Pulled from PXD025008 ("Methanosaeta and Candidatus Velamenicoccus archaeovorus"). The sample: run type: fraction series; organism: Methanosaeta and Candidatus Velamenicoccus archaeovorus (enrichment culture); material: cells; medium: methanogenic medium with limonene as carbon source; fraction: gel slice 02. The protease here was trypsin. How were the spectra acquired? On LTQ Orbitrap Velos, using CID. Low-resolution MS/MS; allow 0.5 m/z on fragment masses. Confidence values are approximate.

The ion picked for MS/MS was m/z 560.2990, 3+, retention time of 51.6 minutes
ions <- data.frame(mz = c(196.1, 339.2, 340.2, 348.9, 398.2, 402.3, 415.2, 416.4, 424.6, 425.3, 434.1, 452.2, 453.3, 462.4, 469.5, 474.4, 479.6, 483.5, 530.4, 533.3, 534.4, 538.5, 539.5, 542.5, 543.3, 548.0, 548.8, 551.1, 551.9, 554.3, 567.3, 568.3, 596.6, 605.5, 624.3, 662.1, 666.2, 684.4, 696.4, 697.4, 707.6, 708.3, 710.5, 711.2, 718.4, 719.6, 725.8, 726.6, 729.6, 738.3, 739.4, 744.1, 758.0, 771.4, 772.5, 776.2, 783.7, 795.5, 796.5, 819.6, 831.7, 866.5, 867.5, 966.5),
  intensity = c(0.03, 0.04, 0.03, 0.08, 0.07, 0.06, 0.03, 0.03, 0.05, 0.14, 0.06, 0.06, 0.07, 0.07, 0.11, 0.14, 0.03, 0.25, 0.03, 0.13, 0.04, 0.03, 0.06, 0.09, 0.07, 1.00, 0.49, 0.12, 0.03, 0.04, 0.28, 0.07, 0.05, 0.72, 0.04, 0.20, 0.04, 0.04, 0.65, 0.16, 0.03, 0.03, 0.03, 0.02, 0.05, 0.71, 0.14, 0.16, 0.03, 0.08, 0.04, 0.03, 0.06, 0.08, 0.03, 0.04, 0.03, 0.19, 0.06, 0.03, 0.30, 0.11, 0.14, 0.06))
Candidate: QIDIDGNKVYMALAK (0.99)
Mods: none | Chemical formula: C74H123N19O23S | Monoisotopic mass: 1677.8760 Da | Bonds covered: 10 of 14 | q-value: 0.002 | Precursor neutral mass: 1677.875 Da
Fragment assignments:
b3-H2O	339.2
y4	402.3
y8++	462.4
b9-H2O++	483.5
y5	533.3
y5 isotope	534.4
y10++	548.0
b5-H2O	567.3
y11++	605.5
b6-H2O	624.3
y12++	662.1
y6	696.4
y6 isotope	697.4
y13++	719.6
b7-H2O	738.3
b7-H2O isotope	739.4
y14++	776.2
y7	795.5
y7 isotope	796.5
b8-H2O	866.5
b8-NH3	867.5